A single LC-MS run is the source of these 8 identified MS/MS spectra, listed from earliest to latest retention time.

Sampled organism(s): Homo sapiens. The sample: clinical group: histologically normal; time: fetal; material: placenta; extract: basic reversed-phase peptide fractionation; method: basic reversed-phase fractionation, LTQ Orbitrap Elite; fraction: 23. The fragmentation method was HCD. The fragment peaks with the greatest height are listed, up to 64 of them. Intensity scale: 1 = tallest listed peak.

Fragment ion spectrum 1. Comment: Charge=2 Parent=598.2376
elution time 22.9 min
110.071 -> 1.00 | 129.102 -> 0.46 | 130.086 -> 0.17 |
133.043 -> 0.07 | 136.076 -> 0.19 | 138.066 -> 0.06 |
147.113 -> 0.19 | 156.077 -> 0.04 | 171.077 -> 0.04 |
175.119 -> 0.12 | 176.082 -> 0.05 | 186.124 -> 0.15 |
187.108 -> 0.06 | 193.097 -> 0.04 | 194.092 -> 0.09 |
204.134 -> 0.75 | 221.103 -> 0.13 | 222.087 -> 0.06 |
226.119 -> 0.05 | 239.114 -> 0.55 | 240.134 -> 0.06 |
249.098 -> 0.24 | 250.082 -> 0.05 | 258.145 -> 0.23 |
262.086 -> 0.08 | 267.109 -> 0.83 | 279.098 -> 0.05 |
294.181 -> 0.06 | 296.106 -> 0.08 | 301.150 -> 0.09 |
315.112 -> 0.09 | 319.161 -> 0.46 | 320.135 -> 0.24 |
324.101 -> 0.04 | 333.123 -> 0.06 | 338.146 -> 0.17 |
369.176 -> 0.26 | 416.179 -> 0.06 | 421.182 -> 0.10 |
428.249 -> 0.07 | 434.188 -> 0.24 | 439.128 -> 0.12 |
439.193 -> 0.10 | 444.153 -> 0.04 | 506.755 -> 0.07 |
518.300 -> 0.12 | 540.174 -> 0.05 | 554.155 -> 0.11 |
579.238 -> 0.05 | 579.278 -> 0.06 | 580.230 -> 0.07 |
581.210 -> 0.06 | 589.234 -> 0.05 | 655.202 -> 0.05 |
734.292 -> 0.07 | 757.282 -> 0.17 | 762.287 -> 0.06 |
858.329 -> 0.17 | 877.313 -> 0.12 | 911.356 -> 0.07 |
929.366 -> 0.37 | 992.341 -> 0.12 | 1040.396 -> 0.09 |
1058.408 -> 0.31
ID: HEATC[+57.0215]YDDGK [secure, 99%]
Molecular formula: C48H70N14O20S | Matched intensity: 83% | Bonds covered: 8 of 9 | From protein: Fibronectin (FN1, P02751) | Protein's organism: Homo sapiens
Fragment matches:
110.071 immonium H
129.102 y1-H2O
130.086 y1-NH3
133.043 immonium C(cam)
136.076 immonium Y
147.113 y1
186.124 y2-H2O
187.108 y2-NH3
204.134 y2
239.114 a2
249.098 b2-H2O
262.086 int. TC[+57.0215]
267.109 b2
279.098 int. YD
296.106 int. C[+57.0215]Y-CO
301.150 y3-H2O
315.112 int. ATC[+57.0215]-H2O
319.161 y3
320.135 b3-H2O
324.101 int. C[+57.0215]Y
333.123 int. ATC[+57.0215]
338.146 b3
416.179 y4-H2O
421.182 b4-H2O
434.188 y4
439.128 int. C[+57.0215]YD
439.193 b4
540.174 int. TC[+57.0215]YD
554.155 int. C[+57.0215]YDD
579.238 y5-H2O
580.230 y5-NH3
581.210 b5-H2O
589.234 precursor-H2O++
734.292 a6
757.282 y6
762.287 b6
858.329 y7
877.313 b7
911.356 y8-H2O
929.366 y8
992.341 b8
1040.396 y9-H2O
1058.408 y9

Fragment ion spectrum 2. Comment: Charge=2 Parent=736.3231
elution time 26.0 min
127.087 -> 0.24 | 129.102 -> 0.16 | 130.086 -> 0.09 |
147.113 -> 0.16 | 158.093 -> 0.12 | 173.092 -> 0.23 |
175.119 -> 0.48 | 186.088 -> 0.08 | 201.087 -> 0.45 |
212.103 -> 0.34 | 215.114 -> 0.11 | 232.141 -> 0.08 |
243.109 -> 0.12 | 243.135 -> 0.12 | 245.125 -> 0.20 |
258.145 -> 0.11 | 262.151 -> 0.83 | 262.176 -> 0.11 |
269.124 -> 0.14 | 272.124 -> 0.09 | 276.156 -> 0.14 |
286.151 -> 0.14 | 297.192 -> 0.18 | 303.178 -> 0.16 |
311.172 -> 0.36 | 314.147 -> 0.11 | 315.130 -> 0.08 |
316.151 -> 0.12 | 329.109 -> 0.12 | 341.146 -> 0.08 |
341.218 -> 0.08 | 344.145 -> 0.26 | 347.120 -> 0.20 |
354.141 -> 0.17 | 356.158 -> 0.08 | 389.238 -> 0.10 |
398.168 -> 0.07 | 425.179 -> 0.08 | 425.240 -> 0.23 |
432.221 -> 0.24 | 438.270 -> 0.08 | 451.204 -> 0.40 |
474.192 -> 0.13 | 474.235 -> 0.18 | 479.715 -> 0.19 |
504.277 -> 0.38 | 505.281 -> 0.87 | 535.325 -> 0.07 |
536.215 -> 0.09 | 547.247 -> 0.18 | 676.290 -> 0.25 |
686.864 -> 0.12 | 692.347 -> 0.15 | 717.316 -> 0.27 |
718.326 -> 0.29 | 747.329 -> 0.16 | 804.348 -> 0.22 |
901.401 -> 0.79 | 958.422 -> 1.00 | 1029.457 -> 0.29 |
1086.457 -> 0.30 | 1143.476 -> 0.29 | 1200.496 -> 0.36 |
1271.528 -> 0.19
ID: AEAGGGAGPGAEDEAGR [secure, 99%]
Molecular formula: C57H90N20O26 | Matched intensity: 43% | Bonds covered: 13 of 16 | From protein: 17-beta-hydroxysteroid dehydrogenase type 1 (HSD17B1, P14061) | Protein's organism: Homo sapiens
Fragment matches:
158.093 y1-NH3
173.092 a2
175.119 y1
186.088 int. AGG
201.087 b2
212.103 int. GPG
215.114 y2-NH3
232.141 y2
243.109 int. AGGG
272.124 b3
286.151 y3-NH3
303.178 y3
315.130 int. EAGG
425.179 b6-H2O
432.221 y4
451.204 y9++
479.715 y10++
547.247 y5
676.290 y6
747.329 y7
804.348 y8
901.401 y9
958.422 y10
1029.457 y11

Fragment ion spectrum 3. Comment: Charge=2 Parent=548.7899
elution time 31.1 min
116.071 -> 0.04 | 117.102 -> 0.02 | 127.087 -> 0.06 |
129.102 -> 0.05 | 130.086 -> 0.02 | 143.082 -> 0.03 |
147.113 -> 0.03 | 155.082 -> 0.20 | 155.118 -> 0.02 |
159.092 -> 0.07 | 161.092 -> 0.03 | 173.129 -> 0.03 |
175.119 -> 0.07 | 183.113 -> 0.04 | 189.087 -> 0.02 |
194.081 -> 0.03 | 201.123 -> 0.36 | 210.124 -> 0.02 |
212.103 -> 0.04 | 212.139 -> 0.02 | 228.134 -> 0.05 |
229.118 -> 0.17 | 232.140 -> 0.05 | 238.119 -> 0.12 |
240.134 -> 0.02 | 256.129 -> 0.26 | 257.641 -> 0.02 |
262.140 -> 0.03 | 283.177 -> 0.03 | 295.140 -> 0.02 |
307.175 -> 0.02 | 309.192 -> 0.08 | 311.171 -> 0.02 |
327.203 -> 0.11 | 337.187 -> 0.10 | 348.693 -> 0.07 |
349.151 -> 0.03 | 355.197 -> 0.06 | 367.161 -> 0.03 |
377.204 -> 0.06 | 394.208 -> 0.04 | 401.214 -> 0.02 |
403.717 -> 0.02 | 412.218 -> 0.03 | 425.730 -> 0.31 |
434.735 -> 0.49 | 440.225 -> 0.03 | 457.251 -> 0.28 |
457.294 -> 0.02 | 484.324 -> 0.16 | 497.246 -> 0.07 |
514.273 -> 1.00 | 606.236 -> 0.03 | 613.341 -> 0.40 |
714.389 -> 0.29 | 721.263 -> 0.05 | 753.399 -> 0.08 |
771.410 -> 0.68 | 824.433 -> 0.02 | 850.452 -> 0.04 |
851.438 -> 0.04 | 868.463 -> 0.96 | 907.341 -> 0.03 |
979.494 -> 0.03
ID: VQ[+0.9840]PGTVGPQGR [secure, 98%]
Molecular formula: C46H77N15O16 | Matched intensity: 81% | Bonds covered: 8 of 10 | From protein: Collagen alpha-2(IV) chain (COL4A2, P08572) | Protein's organism: Homo sapiens
Fragment matches:
127.087 int. PG-CO
155.082 int. PG
175.119 y1
201.123 a2
229.118 b2
232.140 y2
238.119 int. PGT-H2O
256.129 int. PGT
257.641 y5++
307.175 y6++
348.693 y7-H2O++
355.197 int. PGTV
377.204 y8-H2O++
412.218 int. PGTVG
425.730 y9-H2O++
434.735 y9++
440.225 y4-NH3
457.251 y4
497.246 y5-NH3
514.273 y5
613.341 y6
714.389 y7
753.399 y8-H2O
771.410 y8
850.452 y9-H2O
851.438 y9-NH3
868.463 y9
979.494 y10-H2O

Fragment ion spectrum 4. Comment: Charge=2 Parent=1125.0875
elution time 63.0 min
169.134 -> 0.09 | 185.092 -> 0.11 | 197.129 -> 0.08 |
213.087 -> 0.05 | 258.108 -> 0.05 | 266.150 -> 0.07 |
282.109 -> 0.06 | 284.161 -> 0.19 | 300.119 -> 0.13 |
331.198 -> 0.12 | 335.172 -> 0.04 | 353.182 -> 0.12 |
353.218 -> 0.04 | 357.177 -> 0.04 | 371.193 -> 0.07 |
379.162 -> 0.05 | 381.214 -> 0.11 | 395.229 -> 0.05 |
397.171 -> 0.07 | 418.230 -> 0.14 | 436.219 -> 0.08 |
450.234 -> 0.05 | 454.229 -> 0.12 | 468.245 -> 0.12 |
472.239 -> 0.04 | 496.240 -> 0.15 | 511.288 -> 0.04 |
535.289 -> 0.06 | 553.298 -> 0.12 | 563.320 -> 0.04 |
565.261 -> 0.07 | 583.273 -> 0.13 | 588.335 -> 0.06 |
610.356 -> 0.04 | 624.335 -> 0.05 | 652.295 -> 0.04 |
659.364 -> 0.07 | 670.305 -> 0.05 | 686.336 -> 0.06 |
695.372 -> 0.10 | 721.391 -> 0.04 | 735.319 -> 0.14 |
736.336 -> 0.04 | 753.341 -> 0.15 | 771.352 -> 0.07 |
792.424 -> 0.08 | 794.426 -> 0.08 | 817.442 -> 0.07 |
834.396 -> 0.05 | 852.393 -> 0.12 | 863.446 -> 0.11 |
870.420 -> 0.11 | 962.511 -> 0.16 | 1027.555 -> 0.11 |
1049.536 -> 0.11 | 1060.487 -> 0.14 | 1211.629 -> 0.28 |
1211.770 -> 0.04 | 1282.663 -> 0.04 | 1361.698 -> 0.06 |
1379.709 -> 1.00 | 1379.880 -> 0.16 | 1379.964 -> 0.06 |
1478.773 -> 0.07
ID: DPSPVSSTVPAPSPLSAAAVSPSK [secure, 99%]
Molecular formula: C98H161N25O35 | Matched intensity: 41% | Bonds covered: 12 of 23 | From protein: Reticulon-4 (RTN4, Q9NQC3) | Protein's organism: Homo sapiens
Fragment matches:
185.092 a2
213.087 b2
266.150 int. PAP
282.109 b3-H2O
284.161 int. SPV
300.119 b3
331.198 y3
353.182 int. PAPS
371.193 int. SPVS
379.162 b4-H2O
381.214 int. PSPV
395.229 int. PSPL
397.171 b4
418.230 y4
450.234 int. PAPSP
468.245 a5
472.239 int. PVSST
496.240 b5
511.288 int. PLSAAA
553.298 int. PSPLSA
563.320 int. PAPSPL
565.261 b6-H2O
583.273 b6
588.335 y6
652.295 b7-H2O
670.305 b7
753.341 b8-H2O
771.352 b8
817.442 y9
870.420 b9

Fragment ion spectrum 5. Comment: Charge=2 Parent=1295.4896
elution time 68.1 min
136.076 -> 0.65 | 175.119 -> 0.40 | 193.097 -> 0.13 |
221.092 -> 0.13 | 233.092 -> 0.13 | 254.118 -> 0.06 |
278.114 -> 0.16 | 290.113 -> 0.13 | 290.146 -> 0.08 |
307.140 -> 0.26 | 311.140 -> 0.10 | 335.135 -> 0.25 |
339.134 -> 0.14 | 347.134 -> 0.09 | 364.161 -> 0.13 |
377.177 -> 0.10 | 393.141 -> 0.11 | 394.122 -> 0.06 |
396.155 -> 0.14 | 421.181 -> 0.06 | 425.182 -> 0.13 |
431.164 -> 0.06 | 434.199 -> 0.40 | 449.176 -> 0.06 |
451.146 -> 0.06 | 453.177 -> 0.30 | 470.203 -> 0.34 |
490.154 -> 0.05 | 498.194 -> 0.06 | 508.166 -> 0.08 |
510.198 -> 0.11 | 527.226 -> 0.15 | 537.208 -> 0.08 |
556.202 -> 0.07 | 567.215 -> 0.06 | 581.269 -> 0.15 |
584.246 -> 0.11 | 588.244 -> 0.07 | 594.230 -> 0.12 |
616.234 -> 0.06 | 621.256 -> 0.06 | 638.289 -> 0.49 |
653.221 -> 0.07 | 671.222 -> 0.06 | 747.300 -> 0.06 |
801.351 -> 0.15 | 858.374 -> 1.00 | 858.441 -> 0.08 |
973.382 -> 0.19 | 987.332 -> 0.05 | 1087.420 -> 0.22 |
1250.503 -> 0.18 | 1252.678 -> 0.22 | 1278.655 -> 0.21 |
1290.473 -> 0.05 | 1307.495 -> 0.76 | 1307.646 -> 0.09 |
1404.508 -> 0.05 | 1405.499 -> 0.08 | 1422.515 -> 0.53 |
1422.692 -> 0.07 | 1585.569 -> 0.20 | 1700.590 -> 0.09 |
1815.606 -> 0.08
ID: YGGGYGGYDDYN[+0.9840]GYNDGYGFGSDR [probable, 95%]
Molecular formula: C114H140N28O43 | Matched intensity: 51% | Bonds covered: 13 of 23 | From protein: Heterogeneous nuclear ribonucleoprotein H (HNRNPH1, P31943) | Protein's organism: Homo sapiens
Fragment matches:
136.076 immonium Y
175.119 y1
193.097 a2
221.092 b2
278.114 b3
290.146 y2
307.140 a4
335.135 b4
377.177 y3
393.141 int. YND
394.122 int. YDD
425.182 int. GYGF
434.199 y4
451.146 int. GYDD
470.203 a5
498.194 b5
537.208 b6-H2O
581.269 y5
594.230 b7-H2O
638.289 y6
801.351 y7
858.374 y8
1250.503 y11

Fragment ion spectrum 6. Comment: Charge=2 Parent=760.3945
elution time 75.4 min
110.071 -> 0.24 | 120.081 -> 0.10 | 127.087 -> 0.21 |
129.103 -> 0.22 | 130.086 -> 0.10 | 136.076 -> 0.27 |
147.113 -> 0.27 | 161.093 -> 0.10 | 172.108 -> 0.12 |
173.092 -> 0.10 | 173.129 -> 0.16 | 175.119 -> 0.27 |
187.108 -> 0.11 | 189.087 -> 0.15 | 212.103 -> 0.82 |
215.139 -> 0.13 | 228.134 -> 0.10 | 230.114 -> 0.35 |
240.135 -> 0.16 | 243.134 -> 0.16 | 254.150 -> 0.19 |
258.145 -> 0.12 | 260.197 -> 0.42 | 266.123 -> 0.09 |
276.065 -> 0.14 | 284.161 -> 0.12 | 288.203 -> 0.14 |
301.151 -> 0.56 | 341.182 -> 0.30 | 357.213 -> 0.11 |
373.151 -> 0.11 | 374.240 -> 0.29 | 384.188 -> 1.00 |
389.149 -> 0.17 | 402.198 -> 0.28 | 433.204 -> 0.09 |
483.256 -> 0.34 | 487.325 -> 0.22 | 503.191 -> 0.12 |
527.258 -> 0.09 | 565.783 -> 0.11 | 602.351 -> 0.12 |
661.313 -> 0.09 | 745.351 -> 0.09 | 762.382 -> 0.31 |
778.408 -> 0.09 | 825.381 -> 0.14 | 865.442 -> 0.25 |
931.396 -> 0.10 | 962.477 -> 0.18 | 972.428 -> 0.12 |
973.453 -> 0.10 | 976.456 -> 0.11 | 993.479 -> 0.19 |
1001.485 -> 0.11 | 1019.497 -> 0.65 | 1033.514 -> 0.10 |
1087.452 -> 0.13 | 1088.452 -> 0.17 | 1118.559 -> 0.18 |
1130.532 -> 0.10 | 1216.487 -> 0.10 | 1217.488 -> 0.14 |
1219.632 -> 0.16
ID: [+43.0058]-SVATVGSIC[+57.0215]DLNLK [secure, 99%]
Molecular formula: C63H110N18O23S | Matched intensity: 51% | Bonds covered: 9 of 13 | From protein: Filamin-B (FLNB, O75369) | Protein's organism: Homo sapiens
Fragment matches:
129.103 y1-H2O
130.086 y1-NH3
147.113 y1
173.092 int. AT
212.103 b2-H2O
228.134 int. LN
230.114 b2
240.135 int. TVG-H2O
258.145 int. TVG
260.197 y2
276.065 int. C[+57.0215]D
301.151 b3
357.213 y3-NH3
374.240 y3
384.188 b4-H2O
389.149 int. IC[+57.0215]D
402.198 b4
483.256 b5-H2O
487.325 y4
503.191 int. C[+57.0215]DLN
602.351 y5
745.351 y6-NH3
762.382 y6
1219.632 y11

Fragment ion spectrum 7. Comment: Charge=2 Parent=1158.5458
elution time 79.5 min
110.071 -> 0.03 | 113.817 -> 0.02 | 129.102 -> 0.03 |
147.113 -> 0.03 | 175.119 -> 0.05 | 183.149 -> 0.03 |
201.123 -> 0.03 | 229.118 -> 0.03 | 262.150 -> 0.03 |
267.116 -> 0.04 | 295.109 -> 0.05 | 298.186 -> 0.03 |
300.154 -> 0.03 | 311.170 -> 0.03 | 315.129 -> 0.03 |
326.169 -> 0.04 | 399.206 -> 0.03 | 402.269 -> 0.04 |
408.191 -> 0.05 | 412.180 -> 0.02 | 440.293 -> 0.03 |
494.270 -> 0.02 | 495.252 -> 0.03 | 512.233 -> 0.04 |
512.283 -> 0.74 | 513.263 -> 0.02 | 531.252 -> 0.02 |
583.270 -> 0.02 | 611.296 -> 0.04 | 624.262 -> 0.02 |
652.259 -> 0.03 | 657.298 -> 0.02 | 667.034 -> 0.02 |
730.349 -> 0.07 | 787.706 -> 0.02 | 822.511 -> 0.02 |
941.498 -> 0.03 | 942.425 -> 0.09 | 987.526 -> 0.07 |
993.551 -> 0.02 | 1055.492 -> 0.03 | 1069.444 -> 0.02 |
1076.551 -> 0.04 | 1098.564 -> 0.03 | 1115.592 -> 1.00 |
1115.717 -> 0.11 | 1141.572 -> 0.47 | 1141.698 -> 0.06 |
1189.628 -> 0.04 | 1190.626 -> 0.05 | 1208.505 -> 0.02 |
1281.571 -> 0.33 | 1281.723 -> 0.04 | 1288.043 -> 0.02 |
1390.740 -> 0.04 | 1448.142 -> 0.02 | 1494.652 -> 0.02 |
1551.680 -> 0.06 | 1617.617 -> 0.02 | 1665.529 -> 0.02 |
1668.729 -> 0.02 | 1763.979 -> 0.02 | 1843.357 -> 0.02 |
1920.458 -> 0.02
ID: M[+15.9949]FLDELGNVPELPDTTEHSR [probable, 90%]
Molecular formula: C99H154N26O36S | Matched intensity: 12% | Bonds covered: 9 of 19 | From protein: Ras GTPase-activating protein 1 (RASA1, P20936) | Protein's organism: Homo sapiens
Fragment matches:
110.071 immonium H
175.119 y1
262.150 y2
267.116 a2
295.109 b2
399.206 y3
408.191 b3
611.296 y5-H2O
624.262 a5
652.259 b5
730.349 y6
942.425 y8
1055.492 y9

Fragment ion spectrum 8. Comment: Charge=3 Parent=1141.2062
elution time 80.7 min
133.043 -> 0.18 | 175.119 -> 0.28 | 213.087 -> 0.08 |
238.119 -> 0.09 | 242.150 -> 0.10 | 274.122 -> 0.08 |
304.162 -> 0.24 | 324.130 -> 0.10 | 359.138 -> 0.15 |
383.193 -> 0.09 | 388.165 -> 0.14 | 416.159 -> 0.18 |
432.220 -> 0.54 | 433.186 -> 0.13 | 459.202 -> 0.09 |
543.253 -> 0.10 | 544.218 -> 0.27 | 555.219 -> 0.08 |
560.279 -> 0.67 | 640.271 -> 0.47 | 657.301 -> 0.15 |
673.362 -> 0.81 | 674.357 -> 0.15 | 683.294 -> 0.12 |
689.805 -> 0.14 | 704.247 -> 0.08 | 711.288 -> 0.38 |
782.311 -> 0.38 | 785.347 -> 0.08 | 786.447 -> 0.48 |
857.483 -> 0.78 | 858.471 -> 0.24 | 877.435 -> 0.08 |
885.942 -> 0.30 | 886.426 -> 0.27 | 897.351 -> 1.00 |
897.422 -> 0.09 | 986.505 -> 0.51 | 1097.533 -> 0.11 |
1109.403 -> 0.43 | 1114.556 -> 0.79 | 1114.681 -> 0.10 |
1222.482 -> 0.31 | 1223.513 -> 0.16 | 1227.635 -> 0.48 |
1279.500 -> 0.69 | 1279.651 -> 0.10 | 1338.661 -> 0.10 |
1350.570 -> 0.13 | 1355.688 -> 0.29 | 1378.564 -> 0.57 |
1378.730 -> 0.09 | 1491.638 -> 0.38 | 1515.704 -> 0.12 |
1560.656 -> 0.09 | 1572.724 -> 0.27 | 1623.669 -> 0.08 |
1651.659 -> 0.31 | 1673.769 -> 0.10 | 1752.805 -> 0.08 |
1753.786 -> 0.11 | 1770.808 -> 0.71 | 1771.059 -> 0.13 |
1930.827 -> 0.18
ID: DAGGC[+57.0215]LHADPDLGVLC[+57.0215]PTGC[+57.0215]QLQEALLQQER [probable, 90%]
Molecular formula: C141H229N43O50S3 | Matched intensity: 46% | Bonds covered: 13 of 30 | From protein: Fibrinogen beta chain (FGB, P02675) | Protein's organism: Homo sapiens
Fragment matches:
133.043 immonium C(cam)
175.119 y1
304.162 y2
324.130 int. HAD
359.138 int. C[+57.0215]PT
383.193 int. PDLG
388.165 int. GGC[+57.0215]L
416.159 int. C[+57.0215]PTG
432.220 y3
459.202 int. GC[+57.0215]QL
543.253 y4-NH3
544.218 int. PTGC[+57.0215]Q
555.219 b11++
560.279 y4
640.271 b13++
657.301 int. PTGC[+57.0215]QL
673.362 y5
683.294 a7
689.805 b14++
711.288 b7
786.447 y6
857.483 y7
877.435 y15-NH3++
885.942 y15++
897.351 b9